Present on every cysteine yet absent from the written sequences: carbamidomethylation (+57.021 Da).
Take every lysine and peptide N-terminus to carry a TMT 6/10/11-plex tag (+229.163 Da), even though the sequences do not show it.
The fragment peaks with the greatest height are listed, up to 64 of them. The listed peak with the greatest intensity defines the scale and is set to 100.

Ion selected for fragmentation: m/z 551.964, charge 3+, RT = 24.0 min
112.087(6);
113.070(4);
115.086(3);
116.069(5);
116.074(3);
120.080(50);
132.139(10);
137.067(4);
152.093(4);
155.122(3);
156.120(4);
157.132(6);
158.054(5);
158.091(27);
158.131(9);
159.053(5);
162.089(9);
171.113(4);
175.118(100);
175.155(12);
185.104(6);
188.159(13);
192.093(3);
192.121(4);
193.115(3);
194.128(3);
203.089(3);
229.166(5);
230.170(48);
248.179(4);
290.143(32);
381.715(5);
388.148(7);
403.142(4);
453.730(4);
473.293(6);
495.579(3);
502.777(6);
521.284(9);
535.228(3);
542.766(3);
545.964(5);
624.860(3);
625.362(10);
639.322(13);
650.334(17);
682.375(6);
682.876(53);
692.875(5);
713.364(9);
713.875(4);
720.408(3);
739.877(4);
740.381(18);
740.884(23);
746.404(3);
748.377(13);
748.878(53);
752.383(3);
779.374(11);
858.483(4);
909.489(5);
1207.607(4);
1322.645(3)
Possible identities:
#1 FGSEELKDDR	very strong
Mods: only the fixed ones
Monoisotopic mass: 1652.8775 Da
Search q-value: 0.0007
Source protein: DUF1232 domain-containing protein (HaLaN_23345, A0A699ZTW8)
Protein positions: 95-104
Order not fixed by the main ion series: G2-S3
Marked peaks:
175.118 → y1
682.876 → b8++
120.080 → immonium F
230.170 → cleaved tag
290.143 → y2
158.091 → y1-NH3
740.884 → b9++ isotope
740.381 → b9++
650.334 → b4
639.322 → y9++
779.374 → b5
625.362 → b7++
521.284 → b3
388.148 → y3-NH3
502.777 → y6++
112.087 → immonium R-NH3
381.715 → y4++
545.964 → precursor-H2O+++
858.483 → y5-NH3
403.142 → internal-GSEE
203.089 → y3++

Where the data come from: Protein cleavage by trypsin.